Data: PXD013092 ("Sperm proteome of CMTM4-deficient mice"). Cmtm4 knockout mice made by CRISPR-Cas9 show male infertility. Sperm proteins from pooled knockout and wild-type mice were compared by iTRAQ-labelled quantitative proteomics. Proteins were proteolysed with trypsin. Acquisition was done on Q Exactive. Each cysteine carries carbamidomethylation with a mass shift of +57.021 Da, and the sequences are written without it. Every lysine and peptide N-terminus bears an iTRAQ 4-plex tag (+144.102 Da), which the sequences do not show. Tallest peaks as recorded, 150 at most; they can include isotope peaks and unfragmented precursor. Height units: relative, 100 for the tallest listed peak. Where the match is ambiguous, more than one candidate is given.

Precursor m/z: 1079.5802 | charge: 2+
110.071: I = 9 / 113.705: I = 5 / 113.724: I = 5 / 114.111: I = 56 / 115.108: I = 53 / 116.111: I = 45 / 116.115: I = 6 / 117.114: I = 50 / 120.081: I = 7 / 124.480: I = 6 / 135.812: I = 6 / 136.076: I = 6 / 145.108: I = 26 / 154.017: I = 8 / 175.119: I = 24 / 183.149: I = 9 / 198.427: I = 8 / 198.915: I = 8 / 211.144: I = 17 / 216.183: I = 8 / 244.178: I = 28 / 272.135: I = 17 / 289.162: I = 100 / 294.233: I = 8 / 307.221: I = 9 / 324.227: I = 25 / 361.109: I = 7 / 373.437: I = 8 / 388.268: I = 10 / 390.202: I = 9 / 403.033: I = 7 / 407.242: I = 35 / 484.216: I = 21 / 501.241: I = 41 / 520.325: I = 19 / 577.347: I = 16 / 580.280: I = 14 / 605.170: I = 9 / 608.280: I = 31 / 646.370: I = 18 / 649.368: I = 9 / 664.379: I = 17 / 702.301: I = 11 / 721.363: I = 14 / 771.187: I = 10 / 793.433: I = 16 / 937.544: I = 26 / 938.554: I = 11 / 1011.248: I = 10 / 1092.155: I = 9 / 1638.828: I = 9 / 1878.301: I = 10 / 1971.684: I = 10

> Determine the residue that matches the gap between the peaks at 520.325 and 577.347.
The gap equals 57.022 and corresponds to glycine (G), which has a residue mass of 57.021.

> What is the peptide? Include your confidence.
VYIGSFWSHPLLIPDNR
ID confidence: 99%

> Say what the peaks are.
m/z 289.162: y2
m/z 114.111: tag reporter
m/z 115.108: tag reporter
m/z 117.114: tag reporter
m/z 116.111: tag reporter
m/z 501.241: y4
m/z 407.242: b2
m/z 244.178: b1
m/z 145.108: intact tag
m/z 937.544: y8
m/z 324.227: internal PLL
m/z 175.119: y1
m/z 484.216: y4-NH3
m/z 520.325: b3
m/z 646.370: b5-H2O
m/z 211.144: internal PL
m/z 664.379: b5
m/z 272.135: y2-NH3
m/z 577.347: b4
m/z 793.433: b6-H2O
m/z 938.554: y8 M+1
m/z 110.071: imm. H
m/z 183.149: internal PL-CO
m/z 1638.828: y14
m/z 216.183: a1
m/z 120.081: imm. F
m/z 136.076: imm. Y
m/z 116.115: tag reporter